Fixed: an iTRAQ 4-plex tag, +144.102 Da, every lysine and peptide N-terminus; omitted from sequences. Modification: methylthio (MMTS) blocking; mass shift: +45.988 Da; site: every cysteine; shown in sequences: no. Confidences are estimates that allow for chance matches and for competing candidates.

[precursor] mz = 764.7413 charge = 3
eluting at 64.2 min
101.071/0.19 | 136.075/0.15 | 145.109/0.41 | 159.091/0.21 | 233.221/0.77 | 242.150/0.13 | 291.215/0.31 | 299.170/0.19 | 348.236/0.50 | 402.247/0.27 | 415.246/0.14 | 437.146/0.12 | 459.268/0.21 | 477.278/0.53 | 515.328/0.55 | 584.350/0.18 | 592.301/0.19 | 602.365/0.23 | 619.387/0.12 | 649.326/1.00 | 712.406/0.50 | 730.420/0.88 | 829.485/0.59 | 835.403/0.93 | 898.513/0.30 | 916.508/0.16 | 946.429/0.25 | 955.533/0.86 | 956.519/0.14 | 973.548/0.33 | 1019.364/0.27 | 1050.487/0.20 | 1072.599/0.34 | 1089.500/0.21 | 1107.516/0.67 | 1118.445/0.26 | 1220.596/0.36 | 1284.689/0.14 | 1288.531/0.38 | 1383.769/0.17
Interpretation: VSALSQVSGVLGSQWGDEGK
P(correct): 99%
Intensity explained: 80%; Backbone bonds with an ion: 16 of 19; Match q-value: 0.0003
Peak annotations: imm(Q) 101.071; intact tag 145.109; imm(W) 159.091; y1+ 291.215; y2+ 348.236; b3+ 402.247; y3-H2O+ 459.268; y3+ 477.278; b4+ 515.328; b5-H2O+ 584.350; y4+ 592.301; b5+ 602.365; y5+ 649.326; b6-H2O+ 712.406; b6+ 730.420; b7+ 829.485; y6+ 835.403; b8-H2O+ 898.513; b8+ 916.508; y7-NH3+ 946.429; b9-H2O+ 955.533; b9-NH3+ 956.519; b9+ 973.548; y8+ 1050.487; b10+ 1072.599; y9-H2O+ 1089.500; y9+ 1107.516; y10+ 1220.596

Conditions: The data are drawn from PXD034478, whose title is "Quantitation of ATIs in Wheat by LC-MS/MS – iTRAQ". Organisms in this study: Triticum aestivum and Triticum turgidum subsp. durum. Proteins were cut into peptides with trypsin. MS instrument: Q Exactive HF.